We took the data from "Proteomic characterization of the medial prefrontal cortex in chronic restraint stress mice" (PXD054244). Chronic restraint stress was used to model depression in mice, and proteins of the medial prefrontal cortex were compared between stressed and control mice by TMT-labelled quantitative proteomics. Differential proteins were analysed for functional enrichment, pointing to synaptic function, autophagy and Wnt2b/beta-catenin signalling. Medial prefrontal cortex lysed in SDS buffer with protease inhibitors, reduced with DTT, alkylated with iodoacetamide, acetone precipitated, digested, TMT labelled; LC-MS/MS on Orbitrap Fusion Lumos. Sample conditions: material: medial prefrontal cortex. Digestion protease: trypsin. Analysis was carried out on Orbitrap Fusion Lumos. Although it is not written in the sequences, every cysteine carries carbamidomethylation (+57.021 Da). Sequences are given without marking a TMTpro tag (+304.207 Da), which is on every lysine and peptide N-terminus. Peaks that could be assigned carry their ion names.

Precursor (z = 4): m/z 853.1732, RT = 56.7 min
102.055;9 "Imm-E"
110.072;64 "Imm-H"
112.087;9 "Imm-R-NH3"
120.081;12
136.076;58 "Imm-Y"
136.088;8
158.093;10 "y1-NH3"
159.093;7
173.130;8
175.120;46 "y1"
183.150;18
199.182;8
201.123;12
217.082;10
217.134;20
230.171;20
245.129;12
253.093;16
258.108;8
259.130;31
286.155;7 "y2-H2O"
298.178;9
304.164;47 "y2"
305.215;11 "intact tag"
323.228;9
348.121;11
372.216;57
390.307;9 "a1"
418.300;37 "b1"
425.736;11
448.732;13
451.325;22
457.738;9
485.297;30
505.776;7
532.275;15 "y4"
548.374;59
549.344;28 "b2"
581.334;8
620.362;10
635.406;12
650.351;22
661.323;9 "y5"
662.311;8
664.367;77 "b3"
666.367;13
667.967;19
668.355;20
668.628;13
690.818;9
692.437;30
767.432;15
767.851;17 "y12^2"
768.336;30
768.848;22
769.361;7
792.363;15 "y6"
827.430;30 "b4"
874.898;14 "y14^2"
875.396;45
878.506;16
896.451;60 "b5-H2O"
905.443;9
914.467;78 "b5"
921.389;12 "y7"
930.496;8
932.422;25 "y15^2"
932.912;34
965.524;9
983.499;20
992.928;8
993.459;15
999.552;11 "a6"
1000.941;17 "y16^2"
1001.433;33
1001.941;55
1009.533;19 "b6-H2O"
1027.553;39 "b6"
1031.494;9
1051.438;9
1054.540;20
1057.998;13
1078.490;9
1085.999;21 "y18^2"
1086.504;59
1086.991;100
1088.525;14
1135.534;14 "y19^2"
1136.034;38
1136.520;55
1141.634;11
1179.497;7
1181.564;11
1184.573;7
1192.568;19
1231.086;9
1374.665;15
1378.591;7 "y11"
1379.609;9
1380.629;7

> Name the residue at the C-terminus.
Arginine (R).

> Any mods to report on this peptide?
No modification to report.

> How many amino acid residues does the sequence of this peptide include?
Number of residues: 26.

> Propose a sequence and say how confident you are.
1) IMDYSLLVGIHDVDRAEQEEMEVEER	firm, 99%